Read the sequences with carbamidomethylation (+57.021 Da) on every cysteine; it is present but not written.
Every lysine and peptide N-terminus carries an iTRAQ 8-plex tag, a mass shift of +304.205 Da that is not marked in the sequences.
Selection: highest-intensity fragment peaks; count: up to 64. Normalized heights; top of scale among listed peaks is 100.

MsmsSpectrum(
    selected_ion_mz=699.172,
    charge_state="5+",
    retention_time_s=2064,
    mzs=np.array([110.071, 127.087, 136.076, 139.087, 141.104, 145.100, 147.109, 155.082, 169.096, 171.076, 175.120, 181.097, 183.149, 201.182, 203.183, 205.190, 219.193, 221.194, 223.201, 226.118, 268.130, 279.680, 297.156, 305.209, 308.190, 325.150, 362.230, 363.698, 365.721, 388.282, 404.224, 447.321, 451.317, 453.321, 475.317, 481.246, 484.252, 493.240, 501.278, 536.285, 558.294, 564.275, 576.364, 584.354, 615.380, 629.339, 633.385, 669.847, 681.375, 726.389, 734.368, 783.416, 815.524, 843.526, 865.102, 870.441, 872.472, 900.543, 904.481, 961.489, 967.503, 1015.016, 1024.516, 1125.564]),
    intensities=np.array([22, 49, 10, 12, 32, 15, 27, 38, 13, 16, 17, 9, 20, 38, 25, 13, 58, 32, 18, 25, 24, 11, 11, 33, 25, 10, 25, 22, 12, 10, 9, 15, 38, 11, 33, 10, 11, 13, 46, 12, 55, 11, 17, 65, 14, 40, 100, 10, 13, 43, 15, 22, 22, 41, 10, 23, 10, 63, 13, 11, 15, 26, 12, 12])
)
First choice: GLTGPIGPP(+15.99)GPAGAP(+15.99)GDKGETGPSGPAGPTGAR
Estimated probability: 60%
Could also be: none of these (40%)
Neutral mass: 3490.824 Da
Peak identities:
175.120,y1
404.224,y4
501.278,y5
558.294,y6
629.339,y7
726.389,y8
363.698,y8 2+
783.416,y9
870.441,y10
967.503,y11
484.252,y11 2+
1024.516,y12
1125.564,y13
872.472,y16 2+
1015.016,y19 2+
362.230,b1
475.317,b2
576.364,b3
633.385,b4
843.526,b6
900.543,b7
615.380,b4-H2O
447.321,a2
815.524,a6
127.087,internal-GP-CO
141.104,internal-PA-CO
155.082,internal-GP
169.096,internal-PA
171.076,internal-P(+15.99)G
226.118,internal-GPA
268.130,internal-GPP(+15.99)
297.156,internal-PAGA
325.150,internal-GPP(+15.99)G
493.240,internal-PP(+15.99)GPAG

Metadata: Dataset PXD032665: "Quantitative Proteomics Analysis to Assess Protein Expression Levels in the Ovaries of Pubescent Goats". This one is from Capra hircus. Experimental condition: strain: Anhui white goat; material: ovary; itraq mix: prepubertal and pubertal ovaries. The peptides result from digestion with trypsin. Which instrument? Q Exactive HF.